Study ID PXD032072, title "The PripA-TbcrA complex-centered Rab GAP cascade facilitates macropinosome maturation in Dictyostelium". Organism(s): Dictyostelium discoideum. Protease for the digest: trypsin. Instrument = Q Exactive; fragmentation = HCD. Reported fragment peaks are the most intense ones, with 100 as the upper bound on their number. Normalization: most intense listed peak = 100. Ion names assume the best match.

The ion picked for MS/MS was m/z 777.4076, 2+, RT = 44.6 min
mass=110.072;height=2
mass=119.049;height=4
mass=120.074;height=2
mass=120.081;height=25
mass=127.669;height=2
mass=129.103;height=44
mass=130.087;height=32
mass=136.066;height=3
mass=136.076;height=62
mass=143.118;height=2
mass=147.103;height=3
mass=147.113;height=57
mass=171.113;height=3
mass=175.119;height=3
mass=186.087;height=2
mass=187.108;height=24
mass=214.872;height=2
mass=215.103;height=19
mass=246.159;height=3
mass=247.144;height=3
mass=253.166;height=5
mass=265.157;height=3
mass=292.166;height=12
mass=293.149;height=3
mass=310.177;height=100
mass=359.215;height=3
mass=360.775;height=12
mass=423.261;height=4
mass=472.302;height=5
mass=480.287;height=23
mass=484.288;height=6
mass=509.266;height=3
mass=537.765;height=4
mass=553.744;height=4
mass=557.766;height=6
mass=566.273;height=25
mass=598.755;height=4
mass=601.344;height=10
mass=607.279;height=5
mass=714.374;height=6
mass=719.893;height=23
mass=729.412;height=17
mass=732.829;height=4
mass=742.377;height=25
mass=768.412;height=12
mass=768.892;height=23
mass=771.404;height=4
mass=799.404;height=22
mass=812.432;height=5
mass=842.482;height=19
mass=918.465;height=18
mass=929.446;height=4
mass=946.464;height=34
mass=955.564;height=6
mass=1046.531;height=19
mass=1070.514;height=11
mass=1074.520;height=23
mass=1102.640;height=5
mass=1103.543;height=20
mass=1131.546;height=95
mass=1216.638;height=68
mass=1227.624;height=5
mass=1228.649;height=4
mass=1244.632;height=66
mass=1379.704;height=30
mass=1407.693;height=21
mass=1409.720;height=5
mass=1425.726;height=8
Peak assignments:
  120.08 imm F
  129.10 y1-H2O
  130.09 y1-NH3
  136.08 imm Y
  143.12 internal-GL-CO
  147.11 y1
  171.11 internal-GL
  186.09 internal-QG
  187.11 a2
  215.10 b2
  292.17 y2-H2O
  293.15 y2-NH3
  310.18 y2
  423.26 y3
  480.29 y4
  484.29 b4
  537.77 b9^2
  557.77 b10-NH3^2
  566.27 b10^2
  719.89 y12^2
  742.38 b6
  768.89 parent-NH3^2
  771.40 a7
  799.40 b7
  812.43 y7
  918.47 a8
  929.45 b8-NH3
  946.46 b8
  1046.53 a9
  1070.51 y9
  1074.52 b9
  1131.55 b10
  1216.64 a11
  1244.63 b11
  1379.70 a12
  1407.69 b12
Ranked matches:
1. DVLREEGFQGLYK [0.99]
Precursor mass error: +7.8 ppm; Explained intensity: 83%; Observed mass: 1552.801 Da; Order taken from the database: L3-R4